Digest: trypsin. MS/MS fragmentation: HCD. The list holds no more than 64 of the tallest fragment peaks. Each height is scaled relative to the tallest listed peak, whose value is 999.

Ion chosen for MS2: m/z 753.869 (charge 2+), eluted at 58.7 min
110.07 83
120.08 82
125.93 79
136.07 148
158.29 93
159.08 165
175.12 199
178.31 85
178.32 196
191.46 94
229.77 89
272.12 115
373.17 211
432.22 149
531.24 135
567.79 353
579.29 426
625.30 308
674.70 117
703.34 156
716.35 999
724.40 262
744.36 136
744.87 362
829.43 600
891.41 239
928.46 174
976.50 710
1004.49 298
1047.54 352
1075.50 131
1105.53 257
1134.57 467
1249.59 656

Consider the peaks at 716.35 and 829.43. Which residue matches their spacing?
Subtraction gives 113.08, which matches the residue mass of leucine or isoleucine (L/I) (113.08).

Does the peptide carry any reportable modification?
No.

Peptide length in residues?
Its length is 13 residues.

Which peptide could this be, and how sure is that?
TGVDSAFLHFQER (99%)

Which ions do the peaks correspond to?
110.07 (H immonium), 120.08 (F immonium), 159.08 (b2), 175.12 (y1), 373.17 (b4), 432.22 (y3), 531.24 (b6), 567.79 (y9^2), 579.29 (y4), 625.30 (y10^2), 703.34 (y12^2), 716.35 (y5), 744.87 (parent-H2O^2), 829.43 (y6), 928.46 (b9), 976.50 (y7), 1047.54 (y8), 1075.50 (b10), 1134.57 (y9), 1249.59 (y10)

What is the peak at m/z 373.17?
Identity of m/z 373.17: b4 - the first 4 residues (TGVD), charge 1+.

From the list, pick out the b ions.
b2, b4, b6, b9 and b10.